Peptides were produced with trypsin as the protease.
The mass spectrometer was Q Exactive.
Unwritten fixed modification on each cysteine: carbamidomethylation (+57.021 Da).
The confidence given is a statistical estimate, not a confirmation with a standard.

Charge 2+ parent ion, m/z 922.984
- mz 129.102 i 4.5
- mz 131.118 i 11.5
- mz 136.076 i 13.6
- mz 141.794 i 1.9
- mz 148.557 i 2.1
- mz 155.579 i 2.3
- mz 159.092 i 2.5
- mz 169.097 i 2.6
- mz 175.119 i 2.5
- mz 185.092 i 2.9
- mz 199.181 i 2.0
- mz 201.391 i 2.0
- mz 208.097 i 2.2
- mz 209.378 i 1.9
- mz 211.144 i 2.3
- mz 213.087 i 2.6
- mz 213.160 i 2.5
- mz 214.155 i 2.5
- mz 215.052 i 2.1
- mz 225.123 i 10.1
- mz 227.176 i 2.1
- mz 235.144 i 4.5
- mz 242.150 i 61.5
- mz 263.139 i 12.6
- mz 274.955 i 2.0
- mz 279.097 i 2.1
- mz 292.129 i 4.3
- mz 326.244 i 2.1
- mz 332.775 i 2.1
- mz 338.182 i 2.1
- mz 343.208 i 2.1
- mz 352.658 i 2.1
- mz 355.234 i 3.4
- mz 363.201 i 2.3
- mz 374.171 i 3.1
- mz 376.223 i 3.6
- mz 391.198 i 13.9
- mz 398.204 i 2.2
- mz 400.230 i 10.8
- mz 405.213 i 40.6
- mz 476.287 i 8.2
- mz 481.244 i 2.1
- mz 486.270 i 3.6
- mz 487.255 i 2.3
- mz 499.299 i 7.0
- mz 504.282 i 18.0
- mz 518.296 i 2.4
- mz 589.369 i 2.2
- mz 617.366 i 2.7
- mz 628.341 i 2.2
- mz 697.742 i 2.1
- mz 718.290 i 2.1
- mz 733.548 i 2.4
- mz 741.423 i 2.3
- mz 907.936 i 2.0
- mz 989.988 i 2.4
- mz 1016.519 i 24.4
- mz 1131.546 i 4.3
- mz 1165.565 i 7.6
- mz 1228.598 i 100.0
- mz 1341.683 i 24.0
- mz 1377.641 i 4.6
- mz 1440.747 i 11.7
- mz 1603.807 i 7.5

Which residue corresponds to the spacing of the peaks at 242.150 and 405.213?
The residue mass of tyrosine (Y) is 163.063, which matches the gap of 163.063.

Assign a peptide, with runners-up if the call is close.
IQYVLPDGSMLEVGPAR
Posterior probability: 99%

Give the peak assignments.
immonium Y	136.08
internal PA	169.10
y1	175.12
internal PD-CO	185.09
internal LP	211.14
internal PD	213.09
internal VL	213.16
a2	214.16
b2-NH3	225.12
internal YV-CO	235.14
b2	242.15
internal YV	263.14
internal QY	292.13
y3	343.21
internal YVL	376.22
internal QYV	391.20
y4	400.23
b3	405.21
a4	476.29
b4-H2O	486.27
b4-NH3	487.26
y5	499.30
b4	504.28
a5	589.37
b5	617.37
y6	628.34
y7	741.42
y10	1016.52
y11	1131.55
y12	1228.60
y13	1341.68
y14	1440.75
y15	1603.81